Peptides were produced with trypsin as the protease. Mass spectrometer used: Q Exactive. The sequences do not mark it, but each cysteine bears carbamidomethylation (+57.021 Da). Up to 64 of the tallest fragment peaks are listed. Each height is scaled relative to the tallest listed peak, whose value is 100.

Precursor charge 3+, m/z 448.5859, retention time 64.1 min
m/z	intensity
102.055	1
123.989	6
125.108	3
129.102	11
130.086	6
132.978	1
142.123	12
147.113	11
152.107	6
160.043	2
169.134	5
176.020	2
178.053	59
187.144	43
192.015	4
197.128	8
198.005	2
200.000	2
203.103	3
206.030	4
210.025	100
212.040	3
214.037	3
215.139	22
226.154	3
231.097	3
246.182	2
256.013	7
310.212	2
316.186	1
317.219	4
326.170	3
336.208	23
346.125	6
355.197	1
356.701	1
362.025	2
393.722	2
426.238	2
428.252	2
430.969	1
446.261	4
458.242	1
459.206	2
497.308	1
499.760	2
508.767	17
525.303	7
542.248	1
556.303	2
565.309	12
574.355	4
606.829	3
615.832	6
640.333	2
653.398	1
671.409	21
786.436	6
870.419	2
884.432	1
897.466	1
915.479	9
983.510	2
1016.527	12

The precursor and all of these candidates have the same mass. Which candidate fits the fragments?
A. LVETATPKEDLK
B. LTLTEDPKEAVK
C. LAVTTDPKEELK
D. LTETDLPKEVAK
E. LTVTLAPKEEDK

LTLTEDPKEAVK, candidate B. Matched b and y ions stand at 2 for A, 16 for B, 2 for C, 9 for D and 4 for E.

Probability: 0.99
Identified fragments:
m/z 147.113: y1 +K
m/z 246.182: y2 +V
m/z 317.219: y3 +A
m/z 446.261: y4 +E
m/z 574.355: y5 +K
m/z 671.409: y6 +P
m/z 336.208: y6++
m/z 786.436: y7 +D
m/z 393.722: y7++
m/z 915.479: y8 +E
m/z 458.242: y8++
m/z 1016.527: y9 +T
m/z 508.767: y9++
m/z 565.309: y10++ +L
m/z 615.832: y11++ +T
m/z 215.139: b2 +LT
m/z 129.102: y1-H2O
m/z 130.086: y1-NH3
m/z 428.252: y4-H2O
m/z 653.398: y6-H2O
m/z 897.466: y8-H2O
m/z 499.760: y9-H2O++
m/z 556.303: y10-H2O++
m/z 606.829: y11-H2O++
m/z 197.128: b2-H2O
m/z 310.212: b3-H2O
m/z 187.144: a2
m/z 203.103: internal TE-CO
m/z 226.154: internal PK
m/z 231.097: internal TE
m/z 316.186: internal TLT
m/z 346.125: internal TED
m/z 355.197: internal PKE
m/z 426.238: internal PKEA
m/z 459.206: internal LTED
m/z 525.303: internal PKEAV
m/z 102.055: immonium E